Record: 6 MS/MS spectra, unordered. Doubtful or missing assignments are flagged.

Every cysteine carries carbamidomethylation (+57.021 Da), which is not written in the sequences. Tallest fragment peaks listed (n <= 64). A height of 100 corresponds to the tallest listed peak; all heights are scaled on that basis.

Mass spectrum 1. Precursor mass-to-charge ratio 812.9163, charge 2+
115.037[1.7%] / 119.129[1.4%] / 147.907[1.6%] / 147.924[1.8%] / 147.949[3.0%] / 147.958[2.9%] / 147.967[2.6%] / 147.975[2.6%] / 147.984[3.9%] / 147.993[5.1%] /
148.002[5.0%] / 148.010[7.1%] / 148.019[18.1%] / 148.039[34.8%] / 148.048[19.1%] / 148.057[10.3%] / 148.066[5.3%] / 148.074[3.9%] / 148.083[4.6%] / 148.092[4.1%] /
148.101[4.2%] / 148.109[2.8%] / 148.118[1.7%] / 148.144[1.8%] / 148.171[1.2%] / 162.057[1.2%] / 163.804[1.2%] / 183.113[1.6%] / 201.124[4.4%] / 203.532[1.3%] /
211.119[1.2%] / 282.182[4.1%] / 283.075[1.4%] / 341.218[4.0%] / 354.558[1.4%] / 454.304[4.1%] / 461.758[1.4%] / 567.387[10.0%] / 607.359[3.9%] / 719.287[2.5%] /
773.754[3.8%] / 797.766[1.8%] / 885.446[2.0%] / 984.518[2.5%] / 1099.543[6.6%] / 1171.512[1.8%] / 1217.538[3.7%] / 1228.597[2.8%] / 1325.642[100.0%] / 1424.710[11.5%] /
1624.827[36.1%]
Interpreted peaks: 607.359 = y5 | 885.446 = y7 | 984.518 = y8 | 1099.543 = y9 | 1228.597 = y10 | 1325.642 = y11 | 1424.710 = y12 | 201.124 = b2 | 183.113 = b2-H2O | 282.182 = b3-H2O | 1624.827 = precursor | 719.287 = PEDVYD internal
Candidates: {"ISVPEDVYDK[Label:13C(6)15N(2)]GCVK[Label:13C(6)15N(2)]": "99%"}
Calculated mass: 1623.8149 Da; Intensity explained: 48%; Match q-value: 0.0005; Species: Homo sapiens

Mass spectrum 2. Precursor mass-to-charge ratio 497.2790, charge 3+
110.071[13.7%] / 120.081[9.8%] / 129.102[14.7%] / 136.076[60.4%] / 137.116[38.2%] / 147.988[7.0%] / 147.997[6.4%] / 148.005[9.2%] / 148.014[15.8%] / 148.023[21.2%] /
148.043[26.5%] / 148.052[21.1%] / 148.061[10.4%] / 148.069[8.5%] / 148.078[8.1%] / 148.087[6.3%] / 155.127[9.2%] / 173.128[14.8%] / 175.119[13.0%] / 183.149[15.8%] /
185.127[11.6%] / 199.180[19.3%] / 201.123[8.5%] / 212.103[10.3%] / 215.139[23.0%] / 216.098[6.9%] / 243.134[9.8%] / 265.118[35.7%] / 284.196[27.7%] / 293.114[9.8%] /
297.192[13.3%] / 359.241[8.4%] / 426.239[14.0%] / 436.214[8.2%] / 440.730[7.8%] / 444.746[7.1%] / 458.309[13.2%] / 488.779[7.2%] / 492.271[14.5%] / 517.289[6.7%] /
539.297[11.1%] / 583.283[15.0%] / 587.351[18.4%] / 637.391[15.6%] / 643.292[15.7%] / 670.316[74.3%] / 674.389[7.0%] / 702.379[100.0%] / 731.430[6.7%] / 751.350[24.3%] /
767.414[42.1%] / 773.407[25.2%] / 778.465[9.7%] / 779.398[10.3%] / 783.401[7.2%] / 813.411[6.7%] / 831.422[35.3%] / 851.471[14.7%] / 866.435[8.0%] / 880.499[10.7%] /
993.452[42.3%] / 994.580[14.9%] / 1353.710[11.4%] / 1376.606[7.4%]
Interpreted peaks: 185.127 = y1 | 284.196 = y2 | 643.292 = y5 | 779.398 = y6 | 866.435 = y7 | 1353.710 = y11 | 120.081 = immonium F
Candidates: {"K[Label:13C(6)15N(2)]LFNLSK[Label:13C(6)15N(2)]EDDVR[Label:13C(6)15N(4)]": "70%"}

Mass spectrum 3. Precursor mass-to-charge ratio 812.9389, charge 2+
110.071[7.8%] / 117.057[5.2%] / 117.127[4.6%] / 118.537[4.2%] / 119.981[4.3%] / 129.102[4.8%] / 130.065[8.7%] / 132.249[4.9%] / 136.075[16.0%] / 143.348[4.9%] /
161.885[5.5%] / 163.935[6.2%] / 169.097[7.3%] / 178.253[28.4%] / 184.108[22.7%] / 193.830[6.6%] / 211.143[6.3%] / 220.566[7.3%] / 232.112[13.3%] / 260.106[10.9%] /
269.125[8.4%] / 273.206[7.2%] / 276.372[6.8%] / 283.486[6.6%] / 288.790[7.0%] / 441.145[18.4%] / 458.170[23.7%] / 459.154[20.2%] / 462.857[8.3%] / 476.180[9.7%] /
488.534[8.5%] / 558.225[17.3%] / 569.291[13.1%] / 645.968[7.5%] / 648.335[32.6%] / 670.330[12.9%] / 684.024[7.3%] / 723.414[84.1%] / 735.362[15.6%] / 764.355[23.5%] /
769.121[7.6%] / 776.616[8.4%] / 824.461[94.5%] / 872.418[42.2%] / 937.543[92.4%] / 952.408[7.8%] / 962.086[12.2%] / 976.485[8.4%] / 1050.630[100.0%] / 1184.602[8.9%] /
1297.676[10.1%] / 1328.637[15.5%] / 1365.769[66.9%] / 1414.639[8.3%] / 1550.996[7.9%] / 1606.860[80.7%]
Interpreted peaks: 723.414 = y7 | 824.461 = y8 | 937.543 = y9 | 1050.630 = y10 | 1365.769 = y13 | 260.106 = b2 | 476.180 = b4 | 458.170 = b4-H2O | 459.154 = b4-NH3 | 558.225 = b5-NH3 | 232.112 = a2 | 169.097 = PA internal | 569.291 = PATDAL internal
Candidates: {"QMTDVLLTPATDALK[Label:13C(6)15N(2)]": "90%"}
Calculated mass: 1623.8633 Da; Intensity explained: 51%; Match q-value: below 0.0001; Species: Homo sapiens

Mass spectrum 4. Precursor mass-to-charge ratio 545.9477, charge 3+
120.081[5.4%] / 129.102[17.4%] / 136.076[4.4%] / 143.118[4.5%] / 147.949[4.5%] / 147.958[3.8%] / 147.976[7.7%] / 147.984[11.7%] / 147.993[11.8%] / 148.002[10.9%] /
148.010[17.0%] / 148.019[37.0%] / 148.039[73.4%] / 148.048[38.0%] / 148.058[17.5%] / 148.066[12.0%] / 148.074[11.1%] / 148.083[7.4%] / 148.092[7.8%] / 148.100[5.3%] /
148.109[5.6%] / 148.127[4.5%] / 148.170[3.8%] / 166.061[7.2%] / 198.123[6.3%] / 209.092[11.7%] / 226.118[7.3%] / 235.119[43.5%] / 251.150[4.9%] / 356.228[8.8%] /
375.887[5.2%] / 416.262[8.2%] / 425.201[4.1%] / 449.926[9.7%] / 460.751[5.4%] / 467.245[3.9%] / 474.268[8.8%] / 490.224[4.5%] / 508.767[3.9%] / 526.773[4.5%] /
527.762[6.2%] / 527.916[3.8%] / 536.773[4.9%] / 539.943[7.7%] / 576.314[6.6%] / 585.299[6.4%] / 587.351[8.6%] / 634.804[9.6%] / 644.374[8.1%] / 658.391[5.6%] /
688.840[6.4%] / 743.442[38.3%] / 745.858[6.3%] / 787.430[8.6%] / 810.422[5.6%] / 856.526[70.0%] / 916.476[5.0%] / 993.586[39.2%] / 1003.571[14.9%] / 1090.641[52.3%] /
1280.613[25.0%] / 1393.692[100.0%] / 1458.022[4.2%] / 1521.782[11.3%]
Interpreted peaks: 474.268 = y4 | 587.351 = y5 | 658.391 = y6 | 787.430 = y7 | 916.476 = y8 | 1280.613 = y11 | 1393.692 = y12 | 1521.782 = y13 | 356.228 = b3 | 425.201 = b7^2 | 129.102 = y1-H2O | 688.840 = y12-NH3^2 | 226.118 = b2-NH3 | 539.943 = precursor-H2O^3
Candidates: {"NKLNDLEEALQQAK plus a sodium ion in place of a proton (+21.982 Da), site not determined": "90%"}
Species: Homo sapiens

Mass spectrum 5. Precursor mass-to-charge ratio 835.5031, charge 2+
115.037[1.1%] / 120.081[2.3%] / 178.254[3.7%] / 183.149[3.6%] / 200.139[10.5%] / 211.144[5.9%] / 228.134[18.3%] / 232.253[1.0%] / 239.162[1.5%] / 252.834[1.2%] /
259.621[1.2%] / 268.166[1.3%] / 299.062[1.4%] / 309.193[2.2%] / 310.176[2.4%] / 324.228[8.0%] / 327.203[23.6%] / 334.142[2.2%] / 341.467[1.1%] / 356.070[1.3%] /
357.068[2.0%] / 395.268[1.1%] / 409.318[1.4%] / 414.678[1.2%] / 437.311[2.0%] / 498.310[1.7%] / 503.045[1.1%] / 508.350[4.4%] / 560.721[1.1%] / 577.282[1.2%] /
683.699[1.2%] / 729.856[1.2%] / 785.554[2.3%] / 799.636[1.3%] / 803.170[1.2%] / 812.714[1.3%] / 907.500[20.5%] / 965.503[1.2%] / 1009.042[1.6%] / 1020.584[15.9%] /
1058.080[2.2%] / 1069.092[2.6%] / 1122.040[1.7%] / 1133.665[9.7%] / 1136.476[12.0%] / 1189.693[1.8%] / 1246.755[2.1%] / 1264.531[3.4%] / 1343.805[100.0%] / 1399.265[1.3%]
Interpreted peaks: 907.500 = y8 | 1020.584 = y9 | 1133.665 = y10 | 1246.755 = y11 | 1343.805 = y12 | 228.134 = b2 | 327.203 = b3 | 309.193 = b3-H2O | 310.176 = b3-NH3 | 200.139 = a2 | 183.149 = PL-CO internal | 211.144 = PL internal | 324.228 = PLL internal | 395.268 = LLAP internal | 437.311 = PLLL internal | 508.350 = PLLLA internal
Candidates: {"NLVPLLLAPENLVEK[Label:13C(6)15N(2)]": "90%"}
Calculated mass: 1668.9906 Da; Intensity explained: 78%; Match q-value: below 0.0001; Species: Homo sapiens

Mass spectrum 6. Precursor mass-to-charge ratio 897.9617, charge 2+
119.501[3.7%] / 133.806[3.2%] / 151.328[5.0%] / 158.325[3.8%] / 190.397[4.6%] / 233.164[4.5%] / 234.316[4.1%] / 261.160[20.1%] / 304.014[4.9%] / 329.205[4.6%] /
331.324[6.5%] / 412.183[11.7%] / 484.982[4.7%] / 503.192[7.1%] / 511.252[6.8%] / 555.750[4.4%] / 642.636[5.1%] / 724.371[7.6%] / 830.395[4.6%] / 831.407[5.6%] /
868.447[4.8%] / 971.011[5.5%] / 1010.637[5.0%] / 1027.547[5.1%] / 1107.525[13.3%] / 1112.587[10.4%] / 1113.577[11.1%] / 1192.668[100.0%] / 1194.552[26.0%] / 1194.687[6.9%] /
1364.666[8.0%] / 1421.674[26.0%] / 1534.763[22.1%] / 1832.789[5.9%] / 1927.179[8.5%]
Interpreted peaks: 831.407 = y7 | 1107.525 = y9 | 1194.552 = y10 | 1364.666 = y12 | 1421.674 = y13 | 1534.763 = y14 | 261.160 = b2 | 233.164 = a2
Candidates: {"LFIGGLSFETTDESLR[Label:13C(6)15N(4)]": "90%"}
Calculated mass: 1793.9075 Da; Intensity explained: 33%; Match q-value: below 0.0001

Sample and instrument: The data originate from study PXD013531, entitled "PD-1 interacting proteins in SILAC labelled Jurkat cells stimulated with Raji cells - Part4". Derived from Homo sapiens. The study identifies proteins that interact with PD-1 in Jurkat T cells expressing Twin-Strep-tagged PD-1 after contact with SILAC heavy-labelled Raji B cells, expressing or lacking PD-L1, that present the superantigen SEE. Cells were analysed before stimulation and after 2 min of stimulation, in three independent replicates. Proteolysis: trypsin. MS instrument: Orbitrap Fusion Lumos. The software merged each recognised isotope cluster into one peak at charge 1.